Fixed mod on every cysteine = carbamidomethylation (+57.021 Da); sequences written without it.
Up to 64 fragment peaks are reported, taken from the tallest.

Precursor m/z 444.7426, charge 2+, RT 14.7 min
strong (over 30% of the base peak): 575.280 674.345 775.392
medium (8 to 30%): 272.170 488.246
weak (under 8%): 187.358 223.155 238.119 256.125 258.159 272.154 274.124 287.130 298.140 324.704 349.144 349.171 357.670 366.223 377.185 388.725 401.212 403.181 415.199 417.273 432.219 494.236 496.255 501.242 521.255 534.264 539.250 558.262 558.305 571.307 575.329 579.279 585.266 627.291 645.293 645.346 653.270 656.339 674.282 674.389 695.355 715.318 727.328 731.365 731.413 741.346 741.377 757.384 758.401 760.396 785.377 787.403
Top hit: LTVSSEPR
Estimated probability: 0.99
Could also be: none
Modifications: none | Molecular formula: C37H65N11O14 | Theoretical neutral mass: 887.4712 Da | Precursor error: -0.7 ppm | Bond coverage: 6 of 7 | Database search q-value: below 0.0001 | Source protein: Large ribosomal subunit protein bL34 (rpmH, A0A1B2U1E7) | Stretches of unproven order: P7-R8
Fragment matches:
mz,ion
272.17,y2
401.21,y3
403.18,VSSE internal
488.25,y4
575.28,y5
656.34,y6-H2O
674.35,y6
757.38,y7-H2O
775.39,y7

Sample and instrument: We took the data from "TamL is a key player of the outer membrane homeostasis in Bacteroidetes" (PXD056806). In terms of species, the sample is from Flavobacterium johnsoniae. Recorded for this sample: medium: CYE medium. The sample was digested using trypsin. Acquisition was done on timsTOF Pro.